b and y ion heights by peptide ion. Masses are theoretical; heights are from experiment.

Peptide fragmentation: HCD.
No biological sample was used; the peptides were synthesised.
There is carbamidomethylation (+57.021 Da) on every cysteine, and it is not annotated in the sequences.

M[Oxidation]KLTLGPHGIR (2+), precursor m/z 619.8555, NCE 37
mz[175.119]=0.310 (y1),mz[276.138]=0.295 (b2),mz[345.224]=0.087 (y3),mz[375.224]=0.025 (y7++),mz[389.222]=0.147 (b3),mz[482.283]=0.035 (y4),
mz[482.290]=0.035 (y9++),mz[490.269]=0.039 (b4),mz[579.336]=0.276 (y5),mz[636.358]=0.627 (y6),mz[749.442]=0.432 (y7),mz[850.489]=1.000 (y8),
mz[963.573]=0.716 (y9),mz[1091.668]=0.072 (y10)

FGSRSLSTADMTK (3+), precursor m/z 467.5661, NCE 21
mz[147.113]=0.063 (y1),mz[205.097]=0.046 (b2),mz[324.677]=0.060 (b6++),mz[333.660]=0.071 (y6++),mz[368.193]=0.069 (b7++),mz[379.201]=0.070 (y3),
mz[494.228]=0.160 (y4),mz[598.801]=0.376 (y11++),mz[627.311]=1.000 (y12++),mz[648.346]=0.151 (b6),mz[666.313]=0.254 (y6),mz[735.378]=0.070 (b7),
mz[753.345]=0.224 (y7)

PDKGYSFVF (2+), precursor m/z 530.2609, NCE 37
mz[166.086]=1.000 (y1),mz[213.087]=0.138 (b2),mz[265.155]=0.237 (y2),mz[324.653]=0.013 (b6++),mz[341.182]=0.384 (b3),mz[398.203]=0.145 (b4),
mz[561.267]=0.164 (b5),mz[648.299]=0.193 (b6),mz[795.367]=0.729 (b7),mz[847.435]=0.018 (y7),mz[894.436]=0.064 (b8)

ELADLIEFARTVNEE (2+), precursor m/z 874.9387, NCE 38
mz[148.060]=0.074 (y1),mz[243.134]=0.824 (b2),mz[314.171]=0.112 (b3),mz[391.146]=0.078 (y3),mz[429.198]=0.564 (b4),mz[490.214]=0.012 (y4),
mz[542.282]=0.221 (b5),mz[591.262]=0.013 (y5),mz[655.366]=0.026 (b6),mz[747.363]=0.243 (y6),mz[818.400]=0.413 (y7),mz[965.469]=0.612 (y8),
mz[1094.511]=1.000 (y9),mz[1158.615]=0.042 (b10),mz[1207.595]=0.666 (y10),mz[1259.663]=0.037 (b11),mz[1320.679]=0.275 (y11),mz[1358.731]=0.021 (b12),
mz[1435.706]=0.201 (y12),mz[1472.774]=0.024 (b13),mz[1506.743]=0.168 (y13)

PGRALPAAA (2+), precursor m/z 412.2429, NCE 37
mz[155.081]=0.004 (b2),mz[161.092]=0.375 (y2),mz[232.129]=0.012 (y3),mz[248.156]=0.239 (b5++),mz[296.682]=0.672 (b6++),mz[311.183]=0.138 (b3),
mz[329.182]=0.043 (y4),mz[332.200]=0.132 (b7++),mz[367.719]=0.013 (b8++),mz[382.220]=0.164 (b4),mz[495.304]=1.000 (b5),mz[592.357]=0.083 (b6),
mz[663.394]=0.972 (b7),mz[726.426]=0.045 (y8),mz[734.431]=0.100 (b8)

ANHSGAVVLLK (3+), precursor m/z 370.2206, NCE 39
mz[147.113]=1.000 (y1),mz[186.087]=0.012 (b2),mz[187.144]=0.007 (y3++),mz[236.678]=0.011 (y4++),mz[260.197]=0.882 (y2),mz[323.146]=0.267 (b3),
mz[373.281]=0.410 (y3),mz[410.178]=0.119 (b4),mz[467.200]=0.361 (b5),mz[472.349]=0.265 (y4),mz[538.237]=0.492 (b6),mz[571.418]=0.032 (y5),
mz[637.305]=0.083 (b7),mz[736.374]=0.008 (b8)